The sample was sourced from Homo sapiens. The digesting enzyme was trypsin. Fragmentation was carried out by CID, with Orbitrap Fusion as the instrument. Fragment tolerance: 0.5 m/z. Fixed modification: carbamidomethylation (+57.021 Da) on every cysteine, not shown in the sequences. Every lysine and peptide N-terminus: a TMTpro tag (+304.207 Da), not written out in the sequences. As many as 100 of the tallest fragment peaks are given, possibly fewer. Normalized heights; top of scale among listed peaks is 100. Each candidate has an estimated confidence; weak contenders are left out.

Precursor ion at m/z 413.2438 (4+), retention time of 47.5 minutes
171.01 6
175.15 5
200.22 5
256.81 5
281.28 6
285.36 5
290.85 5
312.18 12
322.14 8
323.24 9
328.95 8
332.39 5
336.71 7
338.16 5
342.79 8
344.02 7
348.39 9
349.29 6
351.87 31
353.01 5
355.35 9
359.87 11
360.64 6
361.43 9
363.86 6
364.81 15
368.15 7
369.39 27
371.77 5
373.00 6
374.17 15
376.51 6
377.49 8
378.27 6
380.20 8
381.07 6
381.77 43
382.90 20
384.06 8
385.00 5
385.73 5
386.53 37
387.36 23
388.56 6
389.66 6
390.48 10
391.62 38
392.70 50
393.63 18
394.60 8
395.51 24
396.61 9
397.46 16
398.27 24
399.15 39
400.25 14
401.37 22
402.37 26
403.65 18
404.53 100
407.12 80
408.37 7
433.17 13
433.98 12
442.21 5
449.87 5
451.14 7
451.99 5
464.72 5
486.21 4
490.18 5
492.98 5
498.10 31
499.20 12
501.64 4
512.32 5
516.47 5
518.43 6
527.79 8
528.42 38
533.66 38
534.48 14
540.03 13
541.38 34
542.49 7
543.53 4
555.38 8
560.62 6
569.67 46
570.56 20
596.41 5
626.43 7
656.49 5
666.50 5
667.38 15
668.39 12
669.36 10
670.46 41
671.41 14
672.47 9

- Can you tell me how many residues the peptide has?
  The peptide has 9 residues.

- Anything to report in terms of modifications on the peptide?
  None.

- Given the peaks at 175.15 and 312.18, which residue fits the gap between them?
  The observed gap, 137.03, agrees with the residue mass of histidine (H), 137.06.

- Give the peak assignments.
    569.67 b5(2+)
  399.15 y3
  541.38 b4(2+)
  498.10 b3(2+)
  369.39 b1(2+)
  400.25 y3 isotope
  312.18 y2
  512.32 y4
  175.15 y1

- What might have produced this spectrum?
  KQESGISHR
Certainty: 99%
Other contenders: n/a

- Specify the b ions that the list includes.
  b1, b3, b4 and b5.

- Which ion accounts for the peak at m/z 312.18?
  m/z 312.18 is due to y2, that is, the last 2 residues (HR), charge 1+.